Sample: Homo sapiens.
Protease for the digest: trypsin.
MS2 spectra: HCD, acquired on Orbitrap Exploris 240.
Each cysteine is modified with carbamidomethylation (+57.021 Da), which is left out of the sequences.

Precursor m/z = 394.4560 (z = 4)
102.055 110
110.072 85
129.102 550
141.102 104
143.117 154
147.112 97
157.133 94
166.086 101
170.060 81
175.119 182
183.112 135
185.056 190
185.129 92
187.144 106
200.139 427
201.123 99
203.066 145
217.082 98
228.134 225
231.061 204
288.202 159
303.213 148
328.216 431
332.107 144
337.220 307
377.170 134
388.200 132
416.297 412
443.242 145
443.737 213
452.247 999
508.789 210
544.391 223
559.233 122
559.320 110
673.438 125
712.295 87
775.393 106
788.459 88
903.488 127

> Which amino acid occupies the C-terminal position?
K (lysine).

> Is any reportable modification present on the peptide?
No, nothing to report.

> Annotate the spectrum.
y7^2 at 452.247; y1-H2O at 129.102; y5-H2O^2 at 328.216; a2 at 200.139; y3 at 416.297; y5^2 at 337.220; b2 at 228.134; y4 at 544.391; y7-NH3^2 at 443.737; y8^2 at 508.789; internal DD at 231.061; y2 at 303.213; internal DD-CO at 203.066; y7-H2O^2 at 443.242; internal DDT at 332.107; y7 at 903.488; y5 at 673.438; b5 at 559.233; imm E at 102.055; internal DT at 217.082; y1 at 147.112; y6 at 788.459

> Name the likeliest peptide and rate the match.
{"NLDDTIDDEKLRK": "99%"}

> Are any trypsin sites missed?
Uncut after K10 and R12; total 2.

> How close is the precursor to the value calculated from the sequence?
With a calculated m/z of 394.4560, the error comes to +0.1 ppm.

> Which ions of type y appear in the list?
y1, y2, y3, y4, y5, y6, y7 and y8.